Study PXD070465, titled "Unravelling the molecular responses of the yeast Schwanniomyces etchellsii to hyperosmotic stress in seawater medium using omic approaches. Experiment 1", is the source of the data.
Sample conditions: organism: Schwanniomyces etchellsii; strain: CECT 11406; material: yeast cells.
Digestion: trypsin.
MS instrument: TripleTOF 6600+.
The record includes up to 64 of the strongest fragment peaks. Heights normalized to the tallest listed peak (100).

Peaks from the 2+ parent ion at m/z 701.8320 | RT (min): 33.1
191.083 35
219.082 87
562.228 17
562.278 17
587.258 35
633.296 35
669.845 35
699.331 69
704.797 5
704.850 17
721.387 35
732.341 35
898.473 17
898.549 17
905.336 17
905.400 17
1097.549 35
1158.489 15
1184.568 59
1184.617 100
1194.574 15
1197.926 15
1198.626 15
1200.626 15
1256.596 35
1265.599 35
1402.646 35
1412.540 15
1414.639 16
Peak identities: {"y5": 699.33, "y9": 1097.55, "y10 +S": 1184.57, "b2 +M[Oxidation]A": 219.08, "b6-H2O": 587.26, "a2": 191.08}
Proposed peptide: M[Oxidation]ASADLVEEFFK (confidence 90%)
Mods: oxidation on M1 | Formula: C63H95N13O21S | Share of listed intensity explained: 36% | Cleavages seen: 3 of 11 | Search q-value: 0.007 | Precursor neutral mass: 1401.649 Da | Order not fixed by the main ion series: M1-A2, A4-V7, E8-K12